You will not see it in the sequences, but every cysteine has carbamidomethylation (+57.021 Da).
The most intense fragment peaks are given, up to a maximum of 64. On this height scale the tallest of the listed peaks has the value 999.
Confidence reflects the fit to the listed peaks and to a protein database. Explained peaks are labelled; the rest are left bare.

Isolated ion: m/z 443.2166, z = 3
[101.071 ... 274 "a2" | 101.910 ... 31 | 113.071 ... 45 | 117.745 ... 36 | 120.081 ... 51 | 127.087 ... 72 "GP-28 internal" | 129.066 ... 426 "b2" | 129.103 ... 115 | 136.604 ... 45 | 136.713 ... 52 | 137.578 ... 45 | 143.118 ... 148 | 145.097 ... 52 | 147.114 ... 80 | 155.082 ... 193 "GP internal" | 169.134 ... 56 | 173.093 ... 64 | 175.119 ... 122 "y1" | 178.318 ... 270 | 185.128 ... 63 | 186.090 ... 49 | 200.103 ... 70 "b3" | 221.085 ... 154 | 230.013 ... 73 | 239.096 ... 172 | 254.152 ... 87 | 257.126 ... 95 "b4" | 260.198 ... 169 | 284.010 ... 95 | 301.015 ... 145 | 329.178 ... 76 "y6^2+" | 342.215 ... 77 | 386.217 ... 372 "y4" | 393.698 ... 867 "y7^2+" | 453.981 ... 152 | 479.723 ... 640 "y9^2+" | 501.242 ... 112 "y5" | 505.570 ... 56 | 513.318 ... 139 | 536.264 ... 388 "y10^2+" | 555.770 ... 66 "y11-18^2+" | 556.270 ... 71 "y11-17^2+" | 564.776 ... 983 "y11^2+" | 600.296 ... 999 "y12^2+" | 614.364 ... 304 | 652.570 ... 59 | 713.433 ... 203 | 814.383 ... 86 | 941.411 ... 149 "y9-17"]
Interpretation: GAAGLGDERDGGPR 0.99
PTMs: none
Chemical formula: C52H86N20O21
Theoretical neutral mass: 1326.6276 Da
Mass error: +0.2 ppm
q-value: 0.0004
Precursor neutral mass: 1326.628 Da
Order not shown by the fragments: G1-A2, G6-D7, G11-P13

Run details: Taxonomy: Homo sapiens. Experimental condition: strain: HepG2; material: cell lysate; extract: biotinylated RNA probe streptavidin pull-down; fraction: gel band 05. The enzyme used for digestion was trypsin. The mass spectrometer was Orbitrap Fusion Lumos.